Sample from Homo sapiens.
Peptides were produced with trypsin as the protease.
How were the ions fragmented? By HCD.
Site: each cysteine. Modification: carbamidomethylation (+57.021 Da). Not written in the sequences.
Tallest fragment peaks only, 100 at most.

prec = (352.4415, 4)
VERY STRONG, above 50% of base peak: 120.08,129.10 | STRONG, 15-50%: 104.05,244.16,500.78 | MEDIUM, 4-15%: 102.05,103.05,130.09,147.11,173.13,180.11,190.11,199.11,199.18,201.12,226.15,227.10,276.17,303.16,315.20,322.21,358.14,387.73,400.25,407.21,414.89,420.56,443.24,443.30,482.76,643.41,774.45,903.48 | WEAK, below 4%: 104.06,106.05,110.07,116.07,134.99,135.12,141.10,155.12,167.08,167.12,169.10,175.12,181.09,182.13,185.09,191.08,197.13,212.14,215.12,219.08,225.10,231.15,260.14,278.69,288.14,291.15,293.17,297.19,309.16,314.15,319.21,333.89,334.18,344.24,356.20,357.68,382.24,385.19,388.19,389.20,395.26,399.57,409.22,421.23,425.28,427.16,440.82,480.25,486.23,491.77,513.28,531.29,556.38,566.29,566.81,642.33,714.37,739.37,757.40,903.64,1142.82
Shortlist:
#1 FKMPEMSIKAPK (very strong)
Modified residues: none
Elemental formula: C64H107N15O16S2
Precursor mass error: -6.6 ppm
Intensity explained: 80%
From protein: Neuroblast differentiation-associated protein AHNAK (AHNAK, Q09666)
Residues: 4709-4720
Taxon: Homo sapiens
Fragment assignments: 147.11: y1 | 244.16: y2 | 315.20: y3 | 443.30: y4 | 556.38: y5 | 278.69: y5++ | 643.41: y6 | 322.21: y6++ | 774.45: y7 | 387.73: y7++ | 500.78: y9++ | 334.18: y9+++ | 566.29: y10++ | 420.56: y11+++ | 276.17: b2 | 407.21: b3 | 129.10: y1-H2O | 130.09: y1-NH3 | 226.15: y2-H2O | 297.19: y3-H2O | 425.28: y4-H2O | 443.24: y8-H2O++ | 491.77: y9-H2O++ | 389.20: b3-H2O | 141.10: int. AP-CO | 169.10: int. AP | 173.13: int. SI-CO | 191.08: int. MS-CO | 199.11: int. PE-CO | 201.12: int. SI | 219.08: int. MS | 227.10: int. PE | 260.14: int. KM | 358.14: int. MPE | 400.25: int. SIKA | 486.23: int. KMPE | 102.05: immonium E | 104.05: immonium M | 120.08: immonium F